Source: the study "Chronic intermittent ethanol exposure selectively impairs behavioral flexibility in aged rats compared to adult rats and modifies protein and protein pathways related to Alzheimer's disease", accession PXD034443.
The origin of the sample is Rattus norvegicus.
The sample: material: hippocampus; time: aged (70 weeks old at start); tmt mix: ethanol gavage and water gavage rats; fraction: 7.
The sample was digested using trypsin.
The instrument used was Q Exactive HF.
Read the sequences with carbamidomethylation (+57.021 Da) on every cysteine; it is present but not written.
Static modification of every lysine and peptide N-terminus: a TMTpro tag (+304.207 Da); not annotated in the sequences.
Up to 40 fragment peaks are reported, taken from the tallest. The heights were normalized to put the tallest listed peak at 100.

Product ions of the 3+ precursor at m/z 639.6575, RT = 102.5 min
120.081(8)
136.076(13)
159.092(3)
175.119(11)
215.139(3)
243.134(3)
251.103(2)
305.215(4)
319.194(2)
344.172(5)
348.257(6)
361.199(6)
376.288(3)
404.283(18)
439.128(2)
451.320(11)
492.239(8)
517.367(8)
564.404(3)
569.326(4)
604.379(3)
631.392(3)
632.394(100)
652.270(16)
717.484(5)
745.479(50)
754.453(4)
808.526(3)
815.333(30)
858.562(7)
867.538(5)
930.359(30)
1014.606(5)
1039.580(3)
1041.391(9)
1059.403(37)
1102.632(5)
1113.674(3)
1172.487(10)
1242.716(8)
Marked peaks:
- 175.119: y1 +R
- 361.199: y2 +W
- 492.239: y3 +M
- 652.270: y4 +C
- 815.333: y5 +Y
- 930.359: y6 +D
- 1059.403: y7 +E
- 1172.487: y8 +L
- 404.283: b1 +V
- 517.367: b2 +L
- 632.394: b3 +D
- 745.479: b4 +I
- 858.562: b5 +L
- 1102.632: b7 +ED
- 344.172: y2-NH3
- 1041.391: y7-H2O
- 376.288: a1
- 717.484: a4
- 215.139: int LE-CO
- 243.134: int LE
- 439.128: int DYC
- 136.076: immonium Y
- 159.092: immonium W
- 305.215: cleaved tag
ID: VLDILEDYCMWR
Confidence: confident
Runners-up: n/a
Mods: only the fixed ones
Monoisotopic mass: 1915.9497 Da
Precursor error: +0.5 ppm
Cleavages seen: 11 of 11
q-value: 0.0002
Species: Rattus norvegicus